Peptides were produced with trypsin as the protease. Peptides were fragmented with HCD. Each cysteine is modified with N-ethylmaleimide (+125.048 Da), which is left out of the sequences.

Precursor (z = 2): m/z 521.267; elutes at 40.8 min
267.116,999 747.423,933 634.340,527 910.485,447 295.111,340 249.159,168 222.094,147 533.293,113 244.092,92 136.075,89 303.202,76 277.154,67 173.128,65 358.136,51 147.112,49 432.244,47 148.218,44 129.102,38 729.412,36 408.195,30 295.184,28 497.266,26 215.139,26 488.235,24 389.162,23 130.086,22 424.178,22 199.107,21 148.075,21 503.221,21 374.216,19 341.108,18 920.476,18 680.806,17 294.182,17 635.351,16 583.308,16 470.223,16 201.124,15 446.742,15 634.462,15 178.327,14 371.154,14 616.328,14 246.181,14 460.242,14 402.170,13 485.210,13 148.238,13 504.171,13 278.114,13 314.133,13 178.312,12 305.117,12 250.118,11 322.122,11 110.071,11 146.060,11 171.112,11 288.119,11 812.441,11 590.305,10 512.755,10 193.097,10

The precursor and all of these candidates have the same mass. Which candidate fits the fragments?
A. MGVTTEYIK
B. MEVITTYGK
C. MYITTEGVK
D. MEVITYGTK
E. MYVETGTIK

C. In terms of matched b and y ions, the counts are 2 for A, 2 for B, 11 for C, 2 for D and 5 for E.

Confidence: very high
Fragment ions: 129.102 is y1-18 | 130.086 is y1-17 | 136.075 is Y immonium | 147.112 is y1 | 215.139 is int IT | 246.181 is y2 | 249.159 is int YI-28 | 267.116 is a2 | 277.154 is int YI | 288.119 is int TEG | 295.111 is b2 | 303.202 is y3 | 374.216 is y7(2+) | 408.195 is b3 | 432.244 is y4 | 446.742 is y8-18(2+) | 512.755 is parent-17(2+) | 533.293 is y5 | 616.328 is y6-18 | 634.340 is y6 | 729.412 is y7-18 | 747.423 is y7 | 910.485 is y8